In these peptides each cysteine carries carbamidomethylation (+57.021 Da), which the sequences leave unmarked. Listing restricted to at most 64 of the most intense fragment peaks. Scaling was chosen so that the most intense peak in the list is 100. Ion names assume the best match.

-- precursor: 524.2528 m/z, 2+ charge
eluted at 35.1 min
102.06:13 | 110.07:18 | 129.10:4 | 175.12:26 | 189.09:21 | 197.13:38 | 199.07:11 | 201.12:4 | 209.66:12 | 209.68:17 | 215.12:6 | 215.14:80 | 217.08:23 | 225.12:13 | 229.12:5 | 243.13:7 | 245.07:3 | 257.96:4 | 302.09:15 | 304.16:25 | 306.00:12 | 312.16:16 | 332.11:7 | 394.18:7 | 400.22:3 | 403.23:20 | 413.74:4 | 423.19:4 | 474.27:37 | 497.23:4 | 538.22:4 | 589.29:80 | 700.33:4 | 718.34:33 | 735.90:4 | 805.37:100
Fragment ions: [(175.12, "y1"), (304.16, "y2"), (403.23, "y3"), (474.27, "y4"), (589.29, "y5"), (718.34, "y6"), (805.37, "y7"), (243.13, "b2"), (700.33, "y6-H2O"), (394.18, "y7-H2O 2+"), (225.12, "b2-H2O"), (312.16, "b3-H2O"), (102.06, "a1"), (215.14, "a2"), (189.09, "internal-SE-CO"), (199.07, "internal-SE-H2O"), (201.12, "internal-LS"), (217.08, "internal-SE"), (229.12, "internal-VE"), (332.11, "internal-SED")]
Sequence: ELSEDAVER (confidence 0.99)
Modifications: none | Molecular formula: C42H70N12O19 | Calculated monoisotopic mass: 1046.4880 Da | Precursor mass error: +2.9 ppm | Intensity explained: 78% | Cleavages seen: 7 of 8 | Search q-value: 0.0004 | Neutral mass: 1046.491 Da

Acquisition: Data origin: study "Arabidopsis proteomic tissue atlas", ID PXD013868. Organism(s): Arabidopsis thaliana. Conditions of this sample: strain: Columbia-0; genotype: wild type. Protease used: trypsin. Instrument: Q Exactive HF (fragmentation by HCD).